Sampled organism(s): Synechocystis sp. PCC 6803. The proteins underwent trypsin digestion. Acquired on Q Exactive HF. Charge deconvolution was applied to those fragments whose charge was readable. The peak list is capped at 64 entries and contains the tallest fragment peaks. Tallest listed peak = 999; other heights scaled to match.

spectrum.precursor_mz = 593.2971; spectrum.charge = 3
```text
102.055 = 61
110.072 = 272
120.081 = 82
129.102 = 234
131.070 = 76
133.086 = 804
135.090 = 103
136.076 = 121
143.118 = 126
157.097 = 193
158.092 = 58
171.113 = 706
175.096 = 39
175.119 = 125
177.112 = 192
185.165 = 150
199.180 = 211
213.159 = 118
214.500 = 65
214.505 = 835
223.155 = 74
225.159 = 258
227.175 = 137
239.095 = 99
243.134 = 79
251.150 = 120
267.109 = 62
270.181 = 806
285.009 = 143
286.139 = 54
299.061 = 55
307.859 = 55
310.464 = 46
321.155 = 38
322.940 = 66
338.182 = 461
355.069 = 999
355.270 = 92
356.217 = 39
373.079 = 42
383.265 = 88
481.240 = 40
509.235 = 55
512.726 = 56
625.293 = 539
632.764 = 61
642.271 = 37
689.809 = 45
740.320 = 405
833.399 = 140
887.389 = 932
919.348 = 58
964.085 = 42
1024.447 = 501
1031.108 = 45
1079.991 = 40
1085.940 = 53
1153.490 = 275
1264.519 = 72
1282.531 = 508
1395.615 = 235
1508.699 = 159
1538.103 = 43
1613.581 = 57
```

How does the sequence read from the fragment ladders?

Neutral precursor mass: 1776.869 Da, from m/z 593.2971 at charge 3+.

y ions: C-terminus first, starting mass water plus a proton (19.018):
y1 175.119: +156.101 = R
y2 338.182: +163.063 = Y
y(n) 625.293: +287.111 = possibly T + W (order not shown)
y(n) 740.320: +115.027 = D
y(n) 887.389: +147.069 = F
y(n) 1024.447: +137.058 = H
y(n) 1153.490: +129.043 = E
y(n) 1282.531: +129.041 = E
y(n) 1395.615: +113.084 = L/I
y(n) 1508.699: +113.084 = L/I
Gap between the last y ion and the whole peptide (MH+): 269.18 = possibly L/I + R (order not shown)

b series, read from the N-terminus, beginning at a proton (1.007):
b2 171.113: +170.106 = possibly A + V, or G + L/I (order not shown)
b3 270.181: +99.068 = V
b4 383.265: +113.084 = L/I

Together the steps give <170.106>VLLEEHFD<287.111>YR, with each open stretch written as its mass. L = Leu or Ile.

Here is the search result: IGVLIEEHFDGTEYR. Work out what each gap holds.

IG accounts for the 170.106 gap (calc. 170.106).
GTE accounts for the 287.111 gap (calc. 287.112).
Whole peptide: calculated 1776.868 Da, measured 1776.869.

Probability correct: 99%
Annotation: 102.06 (imm E), 110.07 (imm H), 120.08 (imm F), 129.10 (int. GV-CO), 136.08 (imm Y), 143.12 (a2), 157.10 (int. GV), 158.09 (y1-NH3), 171.11 (b2), 175.12 (y1), 185.17 (int. VL-CO), 199.18 (int. LI-CO), 213.16 (int. VL), 227.18 (int. LI), 243.13 (int. IE), 267.11 (int. EH), 270.18 (b3), 321.16 (y2-NH3), 338.18 (y2), 355.27 (a4), 356.22 (int. LIE), 383.27 (b4), 509.24 (int. IEEH), 512.73 (y8^2), 625.29 (y5), 632.76 (y10-H2O^2), 740.32 (y6), 887.39 (y7), 1024.45 (y8), 1153.49 (y9), 1264.52 (y10-H2O), 1282.53 (y10), 1395.62 (y11), 1508.70 (y12)